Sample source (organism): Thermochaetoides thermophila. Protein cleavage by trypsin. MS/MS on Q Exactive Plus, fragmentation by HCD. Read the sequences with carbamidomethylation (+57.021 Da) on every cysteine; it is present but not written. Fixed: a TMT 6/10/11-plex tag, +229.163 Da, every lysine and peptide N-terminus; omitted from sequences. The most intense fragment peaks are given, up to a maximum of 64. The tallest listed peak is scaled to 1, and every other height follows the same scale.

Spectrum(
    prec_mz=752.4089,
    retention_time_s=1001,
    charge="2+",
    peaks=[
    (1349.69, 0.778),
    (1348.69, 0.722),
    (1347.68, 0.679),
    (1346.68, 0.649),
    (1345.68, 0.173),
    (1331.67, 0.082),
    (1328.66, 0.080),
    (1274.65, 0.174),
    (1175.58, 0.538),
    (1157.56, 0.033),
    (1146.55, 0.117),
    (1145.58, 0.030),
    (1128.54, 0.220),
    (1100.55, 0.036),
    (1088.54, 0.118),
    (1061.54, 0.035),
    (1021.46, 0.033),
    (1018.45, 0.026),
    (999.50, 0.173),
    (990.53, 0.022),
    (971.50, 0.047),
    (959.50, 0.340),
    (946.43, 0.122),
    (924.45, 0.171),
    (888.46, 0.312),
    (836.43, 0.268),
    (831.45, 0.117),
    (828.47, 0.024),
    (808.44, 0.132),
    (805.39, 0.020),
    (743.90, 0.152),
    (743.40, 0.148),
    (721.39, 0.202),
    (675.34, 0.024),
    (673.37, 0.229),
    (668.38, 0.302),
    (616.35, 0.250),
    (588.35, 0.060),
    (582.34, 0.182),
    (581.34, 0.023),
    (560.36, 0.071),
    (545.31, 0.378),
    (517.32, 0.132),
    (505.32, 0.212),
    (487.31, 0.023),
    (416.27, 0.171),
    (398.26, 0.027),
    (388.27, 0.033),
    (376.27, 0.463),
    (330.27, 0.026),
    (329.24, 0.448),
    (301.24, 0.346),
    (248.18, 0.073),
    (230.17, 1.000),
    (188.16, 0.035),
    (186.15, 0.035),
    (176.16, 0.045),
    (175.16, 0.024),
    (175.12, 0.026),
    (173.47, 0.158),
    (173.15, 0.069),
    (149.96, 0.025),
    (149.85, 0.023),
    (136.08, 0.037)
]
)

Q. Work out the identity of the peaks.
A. 376.27 = y1, 505.32 = y2, 668.38 = y3, 831.45 = y4, 888.46 = y5, 959.50 = y6, 1088.54 = y7, 1175.58 = y8, 329.24 = b1, 416.27 = b2, 545.31 = b3, 616.35 = b4, 673.37 = b5, 836.43 = b6, 999.50 = b7, 1128.54 = b8, 487.31 = y2-H2O, 1157.56 = y8-H2O, 398.26 = b2-H2O, 301.24 = a1, 388.27 = a2, 517.32 = a3, 588.35 = a4, 808.44 = a6, 971.50 = a7, 1100.55 = a8, 743.40 = p-H2O++, 136.08 = imm Y, 230.17 = intact tag, 743.90 = p-H2O++ 13C

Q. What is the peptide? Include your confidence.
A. VSEAGYYEK (high, 99%)

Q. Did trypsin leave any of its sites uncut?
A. No missed sites.

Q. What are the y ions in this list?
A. y1, y2, y3, y4, y5, y6, y7 and y8.

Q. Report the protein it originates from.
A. Phosphoacetylglucosamine mutase (CTHT_0052760, G0SDR9, Chaetomium thermophilum), residues 188 to 196.